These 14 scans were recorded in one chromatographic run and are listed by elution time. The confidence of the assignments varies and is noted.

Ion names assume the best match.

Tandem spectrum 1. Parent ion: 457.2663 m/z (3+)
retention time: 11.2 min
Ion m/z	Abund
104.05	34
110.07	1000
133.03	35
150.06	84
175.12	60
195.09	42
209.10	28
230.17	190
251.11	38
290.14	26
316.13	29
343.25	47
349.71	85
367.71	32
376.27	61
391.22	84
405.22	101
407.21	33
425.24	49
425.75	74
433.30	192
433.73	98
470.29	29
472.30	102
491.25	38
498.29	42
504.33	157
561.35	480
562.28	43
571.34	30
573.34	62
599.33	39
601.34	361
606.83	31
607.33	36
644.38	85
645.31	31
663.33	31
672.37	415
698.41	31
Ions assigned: immonium H = 110.07, int HG = 195.09, int AH = 209.10, tag ion = 230.17, b1 = 343.25, y5++ = 349.71, y1 = 376.27, b5++ = 405.22, y2 = 433.30, b6++ = 433.73, b2 = 472.30, y3 = 504.33, y4 = 561.35, a3 = 573.34, b3 = 601.34, a4 = 644.38, b4 = 672.37, y5 = 698.41
Suggested sequence: [TMT6plex]-LEEAHGAGK[TMT6plex]
Confidence in the match: 0.99
Could also be: -
Modifications: a TMT 6/10/11-plex tag on the N-terminus and a TMT 6/10/11-plex tag on K9 | Cleavages seen: 8 of 8 | Taxon: Gallus gallus

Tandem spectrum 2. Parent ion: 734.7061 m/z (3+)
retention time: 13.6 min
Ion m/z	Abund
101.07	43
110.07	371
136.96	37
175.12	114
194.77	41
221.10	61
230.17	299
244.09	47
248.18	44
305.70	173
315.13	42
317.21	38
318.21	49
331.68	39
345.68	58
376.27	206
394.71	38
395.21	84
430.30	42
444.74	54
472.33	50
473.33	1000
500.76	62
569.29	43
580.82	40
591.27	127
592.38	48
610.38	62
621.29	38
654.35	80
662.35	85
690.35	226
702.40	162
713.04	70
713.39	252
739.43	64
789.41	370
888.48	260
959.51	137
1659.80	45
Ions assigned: immonium Q = 101.07, immonium H = 110.07, tag ion = 230.17, int QD = 244.09, y3++ = 305.70, int AQD = 315.13, b1 = 317.21, y1 = 376.27, y2 = 473.33, y6++ = 500.76, b3 = 591.27, y3-H2O = 592.38, y3 = 610.38, a4 = 662.35, b4 = 690.35, y4 = 739.43, b5 = 789.41, b6 = 888.48, b7 = 959.51
Suggested sequence: [TMT6plex]-SC[Carbamidomethyl]NVVVAQDC[Carbamidomethyl]TEHPK[TMT6plex]
Confidence in the match: 0.99
Could also be: -
Modifications: a TMT 6/10/11-plex tag on the N-terminus, carbamidomethylation on C2, carbamidomethylation on C10 and a TMT 6/10/11-plex tag on K15 | Cleavages seen: 11 of 14 | Taxon: Gallus gallus

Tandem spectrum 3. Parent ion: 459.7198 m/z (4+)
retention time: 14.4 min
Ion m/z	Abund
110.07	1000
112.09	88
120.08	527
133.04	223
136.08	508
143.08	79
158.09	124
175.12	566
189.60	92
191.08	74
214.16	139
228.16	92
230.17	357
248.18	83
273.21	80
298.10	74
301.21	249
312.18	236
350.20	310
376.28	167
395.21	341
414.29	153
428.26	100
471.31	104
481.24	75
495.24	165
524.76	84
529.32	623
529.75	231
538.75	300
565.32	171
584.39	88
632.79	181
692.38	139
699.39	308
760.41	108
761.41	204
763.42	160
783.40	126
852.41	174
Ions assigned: immonium H = 110.07, immonium R-NH3 = 112.09, immonium C(cam) = 133.04, immonium Y = 136.08, y1-NH3 = 158.09, y1 = 175.12, tag ion = 230.17, a1 = 273.21, int C[Carbamidomethyl]H = 298.10, b1 = 301.21, y2 = 312.18, b2 = 414.29, b6++ = 495.24, b3 = 529.32, b7-H2O++ = 529.75, b7++ = 538.75, b4 = 692.38, y7-CH4SO = 783.40, b5 = 852.41
Suggested sequence: [TMT6plex]-ALDYC[Carbamidomethyl]HSM[Oxidation]GIMHR
Confidence in the match: 0.55
Could also be: [TMT6plex]-ALDYC[Carbamidomethyl]HSMGIM[Oxidation]HR [0.45]

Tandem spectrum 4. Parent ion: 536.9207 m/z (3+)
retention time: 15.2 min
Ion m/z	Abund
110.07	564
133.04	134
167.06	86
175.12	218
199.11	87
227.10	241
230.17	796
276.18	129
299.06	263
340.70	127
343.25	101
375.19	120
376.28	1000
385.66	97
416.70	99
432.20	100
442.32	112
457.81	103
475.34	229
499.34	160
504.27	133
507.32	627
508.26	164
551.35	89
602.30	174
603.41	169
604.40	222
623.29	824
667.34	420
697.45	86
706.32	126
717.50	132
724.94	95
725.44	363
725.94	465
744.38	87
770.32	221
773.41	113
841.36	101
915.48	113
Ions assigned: immonium C(cam) = 133.04, tag ion = 230.17, y1 = 376.28, y2 = 507.32, b2 = 508.26, b3 = 623.29, y3 = 667.34, b4-CH4SO = 706.32, b4 = 770.32, b5 = 841.36
Suggested sequence: [TMT6plex]-YDDM[Oxidation]ATC[Carbamidomethyl]MK[TMT6plex]
Confidence in the match: 0.99
Could also be: -
Modifications: a TMT 6/10/11-plex tag on the N-terminus, oxidation on M4, carbamidomethylation on C7 and a TMT 6/10/11-plex tag on K9 | Cleavages seen: 7 of 8

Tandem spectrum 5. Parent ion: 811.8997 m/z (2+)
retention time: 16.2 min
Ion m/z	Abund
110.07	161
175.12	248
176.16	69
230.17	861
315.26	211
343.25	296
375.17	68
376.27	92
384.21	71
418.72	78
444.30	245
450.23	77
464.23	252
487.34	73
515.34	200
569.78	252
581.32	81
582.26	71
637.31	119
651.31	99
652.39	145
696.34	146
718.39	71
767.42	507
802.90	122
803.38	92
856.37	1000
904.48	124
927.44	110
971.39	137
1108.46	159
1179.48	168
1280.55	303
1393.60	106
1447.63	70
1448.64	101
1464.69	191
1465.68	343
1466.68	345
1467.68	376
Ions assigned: immonium H = 110.07, y1 = 175.12, tag ion = 230.17, a1 = 315.26, b1 = 343.25, int PNY = 375.17, b5++ = 384.21, b2 = 444.30, b6++ = 464.23, a3 = 487.34, b3 = 515.34, b8++ = 569.78, y4-NH3 = 582.26, b9++ = 651.31, b4 = 652.39, y5 = 696.34, b5 = 767.42, precursor-H2O++ = 802.90, precursor-NH3++ = 803.38, y6 = 856.37, b6 = 927.44, y7 = 971.39, y8 = 1108.46, y9 = 1179.48, y10 = 1280.55
Suggested sequence: [TMT6plex]-LTAHDC[Carbamidomethyl]PNYFR
Confidence in the match: 0.99
Could also be: -
Modifications: a TMT 6/10/11-plex tag on the N-terminus and carbamidomethylation on C6 | Cleavages seen: 9 of 10 | Taxon: Gallus gallus

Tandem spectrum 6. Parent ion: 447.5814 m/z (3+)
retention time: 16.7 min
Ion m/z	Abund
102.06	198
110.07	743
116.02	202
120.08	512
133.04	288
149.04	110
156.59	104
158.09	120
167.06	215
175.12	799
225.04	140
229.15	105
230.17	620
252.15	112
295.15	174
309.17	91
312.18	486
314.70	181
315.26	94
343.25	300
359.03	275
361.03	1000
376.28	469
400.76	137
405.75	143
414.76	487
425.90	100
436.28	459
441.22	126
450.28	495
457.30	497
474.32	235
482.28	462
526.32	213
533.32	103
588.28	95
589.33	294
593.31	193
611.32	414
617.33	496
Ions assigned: immonium E = 102.06, immonium H = 110.07, immonium C(cam) = 133.04, y2++ = 156.59, y1-NH3 = 158.09, y1 = 175.12, tag ion = 230.17, y2-NH3 = 295.15, y2 = 312.18, a1 = 315.26, b1 = 343.25, b2 = 457.30, y4 = 482.28, a3 = 589.33, y5-H2O = 593.31, y5 = 611.32, b3 = 617.33
Suggested sequence: [TMT6plex]-INC[Carbamidomethyl]LEGIHR
Confidence in the match: 0.99
Could also be: -
Modifications: a TMT 6/10/11-plex tag on the N-terminus and carbamidomethylation on C3 | Cleavages seen: 7 of 8 | Taxon: Gallus gallus

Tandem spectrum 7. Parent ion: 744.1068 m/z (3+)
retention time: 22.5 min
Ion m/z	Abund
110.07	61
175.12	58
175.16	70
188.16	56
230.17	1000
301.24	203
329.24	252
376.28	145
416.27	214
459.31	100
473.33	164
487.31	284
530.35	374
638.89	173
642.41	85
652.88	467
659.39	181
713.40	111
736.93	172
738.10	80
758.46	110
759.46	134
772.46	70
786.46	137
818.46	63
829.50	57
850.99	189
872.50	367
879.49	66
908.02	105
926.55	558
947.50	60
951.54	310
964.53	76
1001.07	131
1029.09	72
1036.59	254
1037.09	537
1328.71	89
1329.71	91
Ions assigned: tag ion = 230.17, a1 = 301.24, b1 = 329.24, y1 = 376.28, b2 = 416.27, a3 = 459.31, y2 = 473.33, b3 = 487.31, y3 = 530.35, y8++ = 642.41, b8++ = 652.88, y4 = 659.39, b5 = 713.40, b10++ = 736.93, precursor-H2O+++ = 738.10, y5 = 758.46, y10++ = 759.46, b11++ = 786.46, int PEFSK[TMT6plex] = 818.46, y6 = 829.50, b12++ = 850.99, y12++ = 872.50, b13++ = 879.49, y13++ = 908.02, y7 = 926.55, b7 = 947.50, y14++ = 951.54
Suggested sequence: [TMT6plex]-VSAPEFSK[TMT6plex]PAVEGPK[TMT6plex]
Confidence in the match: 0.99
Could also be: -
Modifications: a TMT 6/10/11-plex tag on the N-terminus, a TMT 6/10/11-plex tag on K8 and a TMT 6/10/11-plex tag on K15 | Cleavages seen: 12 of 14 | Taxon: Gallus gallus

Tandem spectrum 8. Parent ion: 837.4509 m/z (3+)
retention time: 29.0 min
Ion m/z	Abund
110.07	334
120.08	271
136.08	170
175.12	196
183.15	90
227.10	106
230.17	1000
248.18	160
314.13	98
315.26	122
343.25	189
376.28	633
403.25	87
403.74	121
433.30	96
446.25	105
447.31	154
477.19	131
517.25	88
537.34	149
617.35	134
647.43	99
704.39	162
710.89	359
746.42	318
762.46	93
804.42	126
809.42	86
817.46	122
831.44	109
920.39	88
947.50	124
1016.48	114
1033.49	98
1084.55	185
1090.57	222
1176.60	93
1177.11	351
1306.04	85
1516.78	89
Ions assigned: y1 = 175.12, tag ion = 230.17, a1 = 315.26, b1 = 343.25, y7++ = 537.34, y5 = 617.35, b4 = 704.39, y10++ = 710.89, b5 = 817.46, precursor-H2O+++ = 831.44, b13++ = 947.50, y17++ = 1084.55, b8 = 1090.57
Suggested sequence: [TMT6plex]-LTMELTGDSMEVK[TMT6plex]PIMTR
Confidence in the match: 0.90
Could also be: -
Modifications: a TMT 6/10/11-plex tag on the N-terminus and a TMT 6/10/11-plex tag on K13 | Cleavages seen: 7 of 17

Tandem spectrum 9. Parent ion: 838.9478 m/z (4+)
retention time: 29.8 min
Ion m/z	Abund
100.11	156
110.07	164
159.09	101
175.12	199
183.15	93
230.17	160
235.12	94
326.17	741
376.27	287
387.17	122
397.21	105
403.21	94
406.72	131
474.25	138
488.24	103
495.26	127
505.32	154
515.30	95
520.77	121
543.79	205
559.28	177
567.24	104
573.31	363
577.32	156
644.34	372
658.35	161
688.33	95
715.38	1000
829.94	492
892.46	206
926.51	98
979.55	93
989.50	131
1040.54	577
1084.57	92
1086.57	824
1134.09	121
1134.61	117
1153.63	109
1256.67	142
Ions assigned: immonium H = 110.07, y1 = 175.12, tag ion = 230.17, int PH = 235.12, int PID = 326.17, int APID = 397.21, int PPHA = 403.21, int PPHAA = 474.25, y4 = 488.24, y9++ = 495.26, b3 = 515.30, y10++ = 543.79, y5 = 559.28, int PPHAAV = 573.31, b4 = 644.34, y6 = 658.35, b5 = 715.38, y16++ = 829.94, y8 = 892.46, y9 = 989.50, b8 = 1040.54, b19++ = 1084.57, y10 = 1086.57, b20++ = 1134.09, b9 = 1153.63, y12 = 1256.67
Suggested sequence: [TMT6plex]-DVAEAPIDILALEDPPHAAVPPPHVAPTDR
Confidence in the match: 0.99
Could also be: -
Modifications: a TMT 6/10/11-plex tag on the N-terminus | Cleavages seen: 15 of 29 | Taxon: Gallus gallus

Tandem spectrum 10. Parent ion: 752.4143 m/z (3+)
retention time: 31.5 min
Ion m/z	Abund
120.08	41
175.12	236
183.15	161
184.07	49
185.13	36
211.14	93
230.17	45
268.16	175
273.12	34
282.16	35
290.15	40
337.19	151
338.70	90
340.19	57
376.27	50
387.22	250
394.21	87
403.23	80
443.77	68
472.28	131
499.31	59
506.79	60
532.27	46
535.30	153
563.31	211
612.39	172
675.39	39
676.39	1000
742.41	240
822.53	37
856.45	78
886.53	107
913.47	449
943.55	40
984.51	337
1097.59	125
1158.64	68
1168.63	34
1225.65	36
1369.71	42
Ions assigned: y1 = 175.12, int LP-CO = 183.15, int AL = 185.13, int LP = 211.14, tag ion = 230.17, int PLG = 268.16, y2-NH3 = 273.12, y2 = 290.15, int PLE = 340.19, y3 = 403.23, b3-CH4SO = 499.31, y4 = 532.27, b3 = 563.31, b4-CH4SO = 612.39, b4 = 676.39, y6 = 742.41, b6-CH4SO = 822.53, y7 = 856.45, b6 = 886.53, y8 = 913.47, b7 = 943.55, y9 = 984.51, y10 = 1097.59, b10 = 1158.64, y11 = 1168.63, y12 = 1225.65, y14 = 1369.71
Suggested sequence: [TMT6plex]-M[Oxidation]SVLPLGSGALAGNPLEIDR
Confidence in the match: 0.99
Could also be: -
Modifications: a TMT 6/10/11-plex tag on the N-terminus and oxidation on M1 | Cleavages seen: 15 of 19

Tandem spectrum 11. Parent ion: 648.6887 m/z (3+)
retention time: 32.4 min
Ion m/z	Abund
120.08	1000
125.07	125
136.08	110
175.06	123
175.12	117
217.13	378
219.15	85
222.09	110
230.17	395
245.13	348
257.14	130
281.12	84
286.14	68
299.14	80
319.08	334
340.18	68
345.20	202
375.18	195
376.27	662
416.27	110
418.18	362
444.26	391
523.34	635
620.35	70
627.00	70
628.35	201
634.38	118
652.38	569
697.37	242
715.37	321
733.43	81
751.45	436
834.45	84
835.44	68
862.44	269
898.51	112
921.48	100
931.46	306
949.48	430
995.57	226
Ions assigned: immonium F = 120.08, int PF-CO = 217.13, tag ion = 230.17, int PF = 245.13, b1 = 345.20, y1 = 376.27, a2 = 416.27, b2 = 444.26, y2 = 523.34, b4 = 628.35, y3-H2O = 634.38, y3 = 652.38, b5-H2O = 697.37, b5 = 715.37, y4 = 751.45, a6 = 834.45, b6 = 862.44, y5 = 898.51, a7 = 921.48, b7-H2O = 931.46, b7 = 949.48, y6 = 995.57
Suggested sequence: [TMT6plex]-DVPSSFSPFVEFK[TMT6plex]
Confidence in the match: 0.99
Could also be: -
Modifications: a TMT 6/10/11-plex tag on the N-terminus and a TMT 6/10/11-plex tag on K13 | Cleavages seen: 11 of 12

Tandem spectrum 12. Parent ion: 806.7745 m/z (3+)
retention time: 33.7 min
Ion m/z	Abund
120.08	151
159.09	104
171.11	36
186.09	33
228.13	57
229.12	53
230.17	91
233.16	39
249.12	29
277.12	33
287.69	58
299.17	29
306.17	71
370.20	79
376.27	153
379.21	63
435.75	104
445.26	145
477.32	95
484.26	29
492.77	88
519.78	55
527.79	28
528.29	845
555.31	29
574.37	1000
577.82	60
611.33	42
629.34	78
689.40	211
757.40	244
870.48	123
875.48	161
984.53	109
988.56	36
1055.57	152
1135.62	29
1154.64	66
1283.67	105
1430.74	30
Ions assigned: immonium F = 120.08, immonium W = 159.09, int AV = 171.11, int NA = 186.09, int LN = 228.13, int VE = 229.12, tag ion = 230.17, int EF-CO = 249.12, int EF = 277.12, y3++ = 287.69, int LNA = 299.17, y1 = 376.27, b2 = 445.26, y2 = 477.32, y3 = 574.37, b4-H2O = 611.33, b4 = 629.34, y4 = 689.40, b5 = 757.40, b6 = 870.48, y5 = 875.48, b7 = 984.53, y6 = 988.56, b8 = 1055.57, y7 = 1135.62, b9 = 1154.64, b10 = 1283.67, b11 = 1430.74
Suggested sequence: [TMT6plex]-TNPSQLNAVEFLWDPTK[TMT6plex]
Confidence in the match: 0.99
Could also be: -
Modifications: a TMT 6/10/11-plex tag on the N-terminus and a TMT 6/10/11-plex tag on K17 | Cleavages seen: 14 of 16 | Taxon: Gallus gallus

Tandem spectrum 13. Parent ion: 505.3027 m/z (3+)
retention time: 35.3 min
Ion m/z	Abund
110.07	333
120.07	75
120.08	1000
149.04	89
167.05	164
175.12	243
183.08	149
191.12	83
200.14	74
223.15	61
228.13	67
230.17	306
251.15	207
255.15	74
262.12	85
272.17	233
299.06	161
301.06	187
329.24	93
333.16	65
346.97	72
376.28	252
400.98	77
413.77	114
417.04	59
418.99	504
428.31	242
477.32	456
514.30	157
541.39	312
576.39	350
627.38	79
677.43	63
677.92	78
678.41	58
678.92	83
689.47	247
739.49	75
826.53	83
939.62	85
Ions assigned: immonium H = 110.07, immonium F = 120.08, b2-H2O = 183.08, int NL-CO = 200.14, int LH-CO = 223.15, int NL = 228.13, tag ion = 230.17, int LH = 251.15, int FN = 262.12, int AFN = 333.16, y1 = 376.28, y5++ = 413.77, y2 = 477.32, y3 = 576.39, y4 = 689.47, y5 = 826.53, y6 = 939.62
Suggested sequence: [Acetyl]-SAFNLLHLVTK[TMT6plex]
Confidence in the match: 0.99
Could also be: -
Modifications: acetylation on the N-terminus and a TMT 6/10/11-plex tag on K11 | Cleavages seen: 6 of 10 | Taxon: Gallus gallus
Likely interfering peptide: [TMT6plex]-VVLPTFILEPR, charge 3, m/z 504.98; its peaks: y1 = 175.12, y2 = 272.17, b2 = 428.31, y4 = 514.30, b3 = 541.39, y5 = 627.38, b5 = 739.49

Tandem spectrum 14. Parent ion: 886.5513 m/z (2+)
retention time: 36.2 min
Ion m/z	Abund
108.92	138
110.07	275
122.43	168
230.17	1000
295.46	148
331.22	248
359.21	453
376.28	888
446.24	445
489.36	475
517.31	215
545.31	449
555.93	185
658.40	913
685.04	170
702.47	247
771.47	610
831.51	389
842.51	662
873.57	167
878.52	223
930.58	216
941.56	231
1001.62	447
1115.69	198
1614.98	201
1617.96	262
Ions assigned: tag ion = 230.17, a1 = 331.22, b1 = 359.21, y1 = 376.28, b2 = 446.24, y2 = 489.36, a3 = 517.31, b3 = 545.31, b4 = 658.40, y4 = 702.47, b5 = 771.47, y5 = 831.51, b6 = 842.51, y6 = 930.58, y7 = 1001.62
Suggested sequence: [TMT6plex]-ESVLLAVENVLK[TMT6plex]
Confidence in the match: 0.99
Could also be: -
Modifications: a TMT 6/10/11-plex tag on the N-terminus and a TMT 6/10/11-plex tag on K12 | Cleavages seen: 10 of 11

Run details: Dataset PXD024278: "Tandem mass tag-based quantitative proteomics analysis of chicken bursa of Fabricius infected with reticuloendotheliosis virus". Species sampled: Gallus gallus. The study examines how reticuloendotheliosis virus infection changes the proteome of the chicken bursa of Fabricius over time. Uninfected control chickens were compared with chickens 7, 14, 21 and 28 days after intraperitoneal infection, three chickens per group, using TMT labelling with all groups pooled in each multiplexed set. Sample details: strain: specific-pathogen-free chicken; material: bursa of Fabricius; fraction: 5. The proteins had been digested by trypsin. For these measurements the instrument was Q Exactive Plus and fragmentation was done by HCD.